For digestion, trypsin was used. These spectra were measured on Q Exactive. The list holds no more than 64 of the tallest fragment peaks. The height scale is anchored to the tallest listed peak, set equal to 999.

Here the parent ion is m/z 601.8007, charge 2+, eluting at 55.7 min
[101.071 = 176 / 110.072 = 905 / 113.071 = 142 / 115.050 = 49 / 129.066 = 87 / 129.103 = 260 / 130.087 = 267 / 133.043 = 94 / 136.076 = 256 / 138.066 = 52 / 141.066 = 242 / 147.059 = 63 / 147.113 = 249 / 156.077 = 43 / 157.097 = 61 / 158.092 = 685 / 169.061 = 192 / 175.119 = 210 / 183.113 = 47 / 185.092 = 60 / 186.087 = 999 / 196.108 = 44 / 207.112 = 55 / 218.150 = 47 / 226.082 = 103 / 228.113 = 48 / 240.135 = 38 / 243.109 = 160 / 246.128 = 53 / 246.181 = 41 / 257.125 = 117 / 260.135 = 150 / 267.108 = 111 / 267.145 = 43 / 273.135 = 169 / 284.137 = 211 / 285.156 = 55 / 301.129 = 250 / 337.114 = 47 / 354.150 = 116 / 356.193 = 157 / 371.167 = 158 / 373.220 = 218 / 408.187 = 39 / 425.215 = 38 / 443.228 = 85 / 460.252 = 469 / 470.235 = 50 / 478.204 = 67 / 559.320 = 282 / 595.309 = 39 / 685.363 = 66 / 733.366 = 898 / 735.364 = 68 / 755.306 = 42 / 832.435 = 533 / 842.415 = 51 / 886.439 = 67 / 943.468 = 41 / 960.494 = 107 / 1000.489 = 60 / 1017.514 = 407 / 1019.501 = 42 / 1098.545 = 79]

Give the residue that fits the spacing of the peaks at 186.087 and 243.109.
gap=57.022; residue=glycine (G); residue mass=57.021

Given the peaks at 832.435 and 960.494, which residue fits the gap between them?
Gap 128.059: glutamine (Q), residue mass 128.059.

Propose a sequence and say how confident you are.
1. NAGQVC[Propionamide]VSPTR | 0.90

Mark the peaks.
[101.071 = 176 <Q immonium> / 110.072 = 905 <n/a> / 113.071 = 142 <n/a> / 115.050 = 49 <n/a> / 129.066 = 87 <int(AG)> / 129.103 = 260 <n/a> / 130.087 = 267 <n/a> / 133.043 = 94 <n/a> / 136.076 = 256 <n/a> / 138.066 = 52 <n/a> / 141.066 = 242 <n/a> / 147.059 = 63 <n/a> / 147.113 = 249 <n/a> / 156.077 = 43 <n/a> / 157.097 = 61 <int(SP-CO)> / 158.092 = 685 <a2> / 169.061 = 192 <b2-NH3> / 175.119 = 210 <y1> / 183.113 = 47 <n/a> / 185.092 = 60 <int(SP)> / 186.087 = 999 <b2> / 196.108 = 44 <n/a> / 207.112 = 55 <n/a> / 218.150 = 47 <n/a> / 226.082 = 103 <b3-NH3> / 228.113 = 48 <n/a> / 240.135 = 38 <n/a> / 243.109 = 160 <b3> / 246.128 = 53 <n/a> / 246.181 = 41 <n/a> / 257.125 = 117 <int(AGQ)> / 260.135 = 150 <n/a> / 267.108 = 111 <n/a> / 267.145 = 43 <n/a> / 273.135 = 169 <n/a> / 284.137 = 211 <n/a> / 285.156 = 55 <int(GQV)> / 301.129 = 250 <n/a> / 337.114 = 47 <n/a> / 354.150 = 116 <n/a> / 356.193 = 157 <y3-NH3> / 371.167 = 158 <b4> / 373.220 = 218 <y3> / 408.187 = 39 <n/a> / 425.215 = 38 <n/a> / 443.228 = 85 <y4-NH3> / 460.252 = 469 <y4> / 470.235 = 50 <b5> / 478.204 = 67 <n/a> / 559.320 = 282 <y5> / 595.309 = 39 <n/a> / 685.363 = 66 <n/a> / 733.366 = 898 <y6> / 735.364 = 68 <n/a> / 755.306 = 42 <n/a> / 832.435 = 533 <y7> / 842.415 = 51 <n/a> / 886.439 = 67 <n/a> / 943.468 = 41 <y8-NH3> / 960.494 = 107 <y8> / 1000.489 = 60 <y9-NH3> / 1017.514 = 407 <y9> / 1019.501 = 42 <n/a> / 1098.545 = 79 <n/a>]

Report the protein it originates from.
Aldehyde dehydrogenase (NAD) family protein (L490_4892, A0ABR4RFT1), residues 278 to 288.

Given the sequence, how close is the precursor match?
With a calculated m/z of 601.8010, the error comes to -0.4 ppm.

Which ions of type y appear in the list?
y1, y3, y4, y5, y6, y7, y8 and y9.

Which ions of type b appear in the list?
b2, b3, b4 and b5.